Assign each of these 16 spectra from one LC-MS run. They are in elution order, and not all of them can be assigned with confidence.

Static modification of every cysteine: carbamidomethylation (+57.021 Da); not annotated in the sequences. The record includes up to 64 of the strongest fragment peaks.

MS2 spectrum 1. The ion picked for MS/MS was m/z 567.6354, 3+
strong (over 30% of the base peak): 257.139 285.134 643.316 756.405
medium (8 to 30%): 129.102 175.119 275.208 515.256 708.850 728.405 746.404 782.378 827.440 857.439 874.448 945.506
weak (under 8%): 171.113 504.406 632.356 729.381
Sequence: RQTEAGLAQNDEIKK
Estimated confidence: 0.99
Modified residues: none | Elemental formula: C70H121N23O26 | Monoisotopic mass: 1699.8853 Da | Residues whose order the peaks leave open: R1-E4, A5-G6, D11-I13
Fragment annotation: 643.316 b6 | 756.405 b7 | 285.134 b5-NH3++ | 746.404 y6 | 827.440 b8 | 857.439 y7-NH3 | 728.405 y6-H2O | 129.102 y1-H2O | 945.506 y8 | 275.208 y2 | 874.448 y7 | 515.256 b4 | 729.381 y6-NH3 | 632.356 y5 | 171.113 GL internal

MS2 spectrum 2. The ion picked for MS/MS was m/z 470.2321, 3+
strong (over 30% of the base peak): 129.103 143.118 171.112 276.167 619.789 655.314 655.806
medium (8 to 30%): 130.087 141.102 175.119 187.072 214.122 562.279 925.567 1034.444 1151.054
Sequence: VADAQRYEAETR
Estimated confidence: 0.90
Modified residues: none | Elemental formula: C58H93N19O22 | Monoisotopic mass: 1407.6743 Da | Residues whose order the peaks leave open: A4-E10
Fragment annotation: 276.167 y2 | 143.118 a2 | 619.789 y10++ | 655.314 y11++ | 171.112 b2 | 175.119 y1 | 562.279 y9++ | 187.072 AD internal

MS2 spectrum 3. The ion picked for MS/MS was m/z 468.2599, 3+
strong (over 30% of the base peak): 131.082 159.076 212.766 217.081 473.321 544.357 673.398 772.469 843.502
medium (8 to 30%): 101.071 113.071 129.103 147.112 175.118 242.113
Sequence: TGTTAQAVEAGKIR
Estimated confidence: 0.99
Modified residues: none | Elemental formula: C58H103N19O21 | Monoisotopic mass: 1401.7576 Da | Residues whose order the peaks leave open: T1-G2, T3-Q6, G11-I13
Fragment annotation: 673.398 y6 | 159.076 b2 | 772.469 y7 | 131.082 a2 | 544.357 y5 | 843.502 y8 | 473.321 y4 | 242.113 b3-H2O | 101.071 imm(Q) | 175.118 y1

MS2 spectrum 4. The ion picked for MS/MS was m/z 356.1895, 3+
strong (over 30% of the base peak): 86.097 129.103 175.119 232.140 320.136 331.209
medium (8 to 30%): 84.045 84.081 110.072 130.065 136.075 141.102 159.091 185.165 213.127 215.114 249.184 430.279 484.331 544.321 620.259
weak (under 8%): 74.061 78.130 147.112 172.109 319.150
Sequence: QAHWNVVGR
Estimated confidence: 0.99
Modified residues: none | Elemental formula: C47H71N17O12 | Monoisotopic mass: 1065.5468 Da | Residues whose order the peaks leave open: Q1-W4
Fragment annotation: 331.209 y3 | 232.140 y2 | 175.119 y1 | 320.136 b3-NH3 | 110.072 imm(H) | 159.091 imm(W) | 544.321 y5 | 430.279 y4 | 215.114 y2-NH3 | 620.259 b5-NH3 | 84.045 imm(Q-NH3) | 319.150 b5++ | 172.109 a2

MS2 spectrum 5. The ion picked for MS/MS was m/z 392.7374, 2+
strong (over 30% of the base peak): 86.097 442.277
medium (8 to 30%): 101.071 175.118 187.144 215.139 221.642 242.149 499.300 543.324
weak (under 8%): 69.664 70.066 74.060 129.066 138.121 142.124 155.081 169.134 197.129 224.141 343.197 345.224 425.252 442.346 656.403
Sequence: GAITPGLR
Estimated confidence: 0.99
Modified residues: none | Elemental formula: C34H61N11O10 | Monoisotopic mass: 783.4603 Da | Residues whose order the peaks leave open: G1-A2, G6-L7
Fragment annotation: 86.097 imm(L/I) | 442.277 y4 | 543.324 y5 | 215.139 IT internal | 101.071 a2 | 221.642 y4++ | 242.149 b3 | 187.144 IT-CO internal | 175.118 y1 | 129.066 b2 | 343.197 b4 | 345.224 y3 | 425.252 y4-NH3 | 656.403 y6 | 197.129 IT-H2O internal | 155.081 PG internal | 224.141 b3-H2O | 74.060 imm(T) | 70.066 imm(P)

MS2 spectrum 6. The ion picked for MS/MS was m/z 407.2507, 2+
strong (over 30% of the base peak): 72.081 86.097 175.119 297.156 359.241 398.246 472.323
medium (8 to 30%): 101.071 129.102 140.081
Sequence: ALAAAGLAR
Estimated confidence: 0.80
Next best: something unlisted (prob. 0.20)
Fragment annotation: 359.241 y3 | 175.119 y1 | 86.097 imm(L/I) | 398.246 b5

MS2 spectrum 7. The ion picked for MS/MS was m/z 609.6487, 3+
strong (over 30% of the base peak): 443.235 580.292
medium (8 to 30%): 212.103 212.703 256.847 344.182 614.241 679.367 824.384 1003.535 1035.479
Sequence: SSTGHGSPLPNLVHGGPGR
Estimated confidence: 0.90
Modified residues: none | Elemental formula: C77H123N27O25 | Monoisotopic mass: 1825.9183 Da | Residues whose order the peaks leave open: S1-S7, P8-L9, P10-N11, G15-R19
Fragment annotation: 580.292 y6 | 443.235 y5 | 824.384 b9 | 1035.479 b11 | 679.367 y7 | 212.103 PN internal | 1003.535 y10 | 614.241 b7

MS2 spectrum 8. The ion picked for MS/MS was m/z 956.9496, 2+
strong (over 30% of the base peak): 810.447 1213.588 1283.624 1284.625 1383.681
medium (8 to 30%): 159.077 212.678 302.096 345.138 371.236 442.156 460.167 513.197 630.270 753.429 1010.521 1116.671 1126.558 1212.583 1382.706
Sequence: ASADDAVASDAEGPSPTPVR
Estimated confidence: 0.99
Modified residues: none | Elemental formula: C78H125N23O33 | Monoisotopic mass: 1911.8810 Da | Residues whose order the peaks leave open: A1-S2, A3-D4, S9-D10, A11-E12, P14-T17, P18-R20
Fragment annotation: 1283.624 y13 | 810.447 y8 | 1212.583 y12 | 345.138 b4 | 442.156 b5-H2O | 1010.521 y10 | 460.167 b5 | 1382.706 y14 | 630.270 b7 | 302.096 ADD internal | 159.077 b2 | 753.429 y7 | 371.236 y3 | 513.197 b6-H2O

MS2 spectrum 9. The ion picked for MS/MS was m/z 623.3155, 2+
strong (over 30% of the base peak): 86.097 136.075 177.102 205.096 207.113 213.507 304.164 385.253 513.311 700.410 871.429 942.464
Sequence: GFVAQDDGAPLR
Estimated confidence: 0.90
Modified residues: none | Elemental formula: C54H84N16O18 | Monoisotopic mass: 1244.6149 Da | Residues whose order the peaks leave open: G1-F2, Q5-D7, G8-A9, P10-R12
Fragment annotation: 942.464 y9 | 304.164 b3 | 205.096 b2 | 86.097 imm(L/I) | 177.102 a2 | 871.429 y8 | 513.311 y5 | 385.253 y3

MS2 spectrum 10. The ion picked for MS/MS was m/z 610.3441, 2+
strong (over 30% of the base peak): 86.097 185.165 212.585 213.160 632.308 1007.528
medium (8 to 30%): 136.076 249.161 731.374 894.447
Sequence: IVLYVNQNTR
Estimated confidence: 0.90
Modified residues: none | Elemental formula: C54H90N16O16 | Monoisotopic mass: 1218.6721 Da | Residues whose order the peaks leave open: I1-V2, N6-R10
Fragment annotation: 213.160 b2 | 1007.528 y8 | 86.097 imm(L/I) | 185.165 a2 | 632.308 y5 | 731.374 y6 | 894.447 y7 | 136.076 imm(Y)

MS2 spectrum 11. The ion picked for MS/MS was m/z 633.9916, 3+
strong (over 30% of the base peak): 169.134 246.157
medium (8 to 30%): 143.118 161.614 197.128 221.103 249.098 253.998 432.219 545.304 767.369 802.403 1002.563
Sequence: VAPVMTRDEVEQLGEAR
Estimated confidence: 0.90
Modified residues: none | Elemental formula: C79H134N24O28S | Monoisotopic mass: 1898.9520 Da | Residues whose order the peaks leave open: V1-V4, M5-V10, E11-Q12, G14-E15, A16-R17
Fragment annotation: 169.134 PV-CO internal | 246.157 y2 | 143.118 a2 | 432.219 y4 | 802.403 y7 | 545.304 y5 | 197.128 PV internal | 767.369 y13++

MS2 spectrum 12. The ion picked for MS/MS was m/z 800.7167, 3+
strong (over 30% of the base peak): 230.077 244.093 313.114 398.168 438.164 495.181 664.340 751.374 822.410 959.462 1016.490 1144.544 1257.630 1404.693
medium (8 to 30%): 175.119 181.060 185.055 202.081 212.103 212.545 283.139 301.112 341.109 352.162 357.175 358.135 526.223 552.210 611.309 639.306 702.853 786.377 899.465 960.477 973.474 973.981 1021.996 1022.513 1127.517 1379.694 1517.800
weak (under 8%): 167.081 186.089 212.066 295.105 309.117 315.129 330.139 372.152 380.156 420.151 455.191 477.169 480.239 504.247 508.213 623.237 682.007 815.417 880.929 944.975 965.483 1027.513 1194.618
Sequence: GADNPGGADQIFIQGHASPGTYAR
Estimated confidence: 0.99
Modified residues: none | Elemental formula: C103H154N32O35 | Monoisotopic mass: 2399.1254 Da | Residues whose order the peaks leave open: G1-D3, G7-A8, D9-Q10, P19-A23
Fragment annotation: 664.340 y6 | 1016.490 y10 | 822.410 y8 | 751.374 y7 | 1144.544 y11 | 244.093 b3 | 1404.693 y13 | 230.077 DN internal | 398.168 ADNP internal | 1257.630 y12 | 495.181 b6-NH3 | 959.462 y9 | 438.164 b5-NH3 | 973.981 y19++ isotope | 1021.996 y20++ | 358.135 b4 | 341.109 b4-NH3 | 212.103 NP internal | 283.139 PGGA internal | 526.223 PGGADQ internal | 175.119 y1 | 973.474 y19++ | 552.210 b7-NH3 | 702.853 y13++ | 1517.800 y14 | 202.081 DN-CO internal | 1127.517 y11-NH3 | 357.175 DQI internal | 301.112 ADN internal | 330.139 a4 | 315.129 ADQ internal | 504.247 DQIF internal | 880.929 y16++ | 623.237 b8-NH3 | 455.191 b5 | 372.152 GADQ internal | 186.089 QG internal | 480.239 y9++ | 944.975 y18++

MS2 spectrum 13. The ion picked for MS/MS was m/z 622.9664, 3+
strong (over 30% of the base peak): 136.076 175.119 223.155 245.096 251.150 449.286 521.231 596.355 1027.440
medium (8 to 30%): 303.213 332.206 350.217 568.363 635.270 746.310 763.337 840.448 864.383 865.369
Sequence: HLVVFPM[Oxidation]YTQNGSSDR
Estimated confidence: 0.99
Modified residues: oxidation on M7 | Elemental formula: C81H123N23O26S | Monoisotopic mass: 1865.8730 Da | Residues whose order the peaks leave open: H1-L2, P6-M7, G12-D15
Fragment annotation: 596.355 b5 | 251.150 b2 | 136.076 imm(Y) | 175.119 y1 | 449.286 b4 | 223.155 a2 | 1027.440 y9 | 521.231 y5 | 245.096 PM[Oxidation] internal | 763.337 y7 | 840.448 b7 | 635.270 y6 | 350.217 b3 | 746.310 y7-NH3 | 864.383 y8 | 332.206 b3-H2O | 568.363 a5

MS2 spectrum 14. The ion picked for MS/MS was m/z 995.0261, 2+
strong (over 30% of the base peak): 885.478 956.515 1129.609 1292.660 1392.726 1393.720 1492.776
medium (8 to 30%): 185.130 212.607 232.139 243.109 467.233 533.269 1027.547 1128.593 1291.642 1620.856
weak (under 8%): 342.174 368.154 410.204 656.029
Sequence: IAANGAVTYTAAPAALTAEGR
Estimated confidence: 0.90
Modified residues: none | Elemental formula: C86H141N25O29 | Monoisotopic mass: 1988.0327 Da | Residues whose order the peaks leave open: I1-A2, A3-V7, P13-L16, T17-E19, G20-R21
Fragment annotation: 885.478 y9 | 1392.726 y14 | 956.515 y10 | 1027.547 y11 | 1128.593 y12 | 1291.642 y13 | 185.130 b2 | 232.139 y2 | 243.109 ANG internal | 533.269 y5 | 342.174 NGAV internal | 410.204 b5-NH3

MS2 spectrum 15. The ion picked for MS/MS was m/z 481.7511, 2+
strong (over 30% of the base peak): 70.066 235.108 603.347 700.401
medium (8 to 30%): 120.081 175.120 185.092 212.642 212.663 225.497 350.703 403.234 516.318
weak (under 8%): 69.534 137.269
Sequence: DFPSLVER
Estimated confidence: 0.99
Modified residues: none | Elemental formula: C43H67N11O14 | Monoisotopic mass: 961.4869 Da | Residues whose order the peaks leave open: D1-F2, V6-E7
Fragment annotation: 235.108 a2 | 700.401 y6 | 70.066 imm(P) | 603.347 y5 | 516.318 y4 | 120.081 imm(F) | 185.092 PS internal | 350.703 y6++ | 175.120 y1 | 403.234 y3

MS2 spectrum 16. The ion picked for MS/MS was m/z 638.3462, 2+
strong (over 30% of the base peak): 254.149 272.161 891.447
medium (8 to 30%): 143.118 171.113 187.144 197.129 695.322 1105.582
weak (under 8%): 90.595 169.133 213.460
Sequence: GITLPVYWGNR
Estimated confidence: 0.90
Modified residues: none | Elemental formula: C60H90N16O15 | Monoisotopic mass: 1274.6772 Da | Residues whose order the peaks leave open: G1-I2, P5-V6, Y7-R11
Fragment annotation: 891.447 y7 | 254.149 b3-H2O | 272.161 b3 | 143.118 a2 | 171.113 b2 | 695.322 y5 | 1105.582 y9 | 197.129 PV internal | 169.133 PV-CO internal

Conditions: The sample was obtained from Microbacterium sp. Conditions of this sample: strain: Viu2A. Protease: trypsin. Tandem mass spectra were obtained on Q Exactive HF.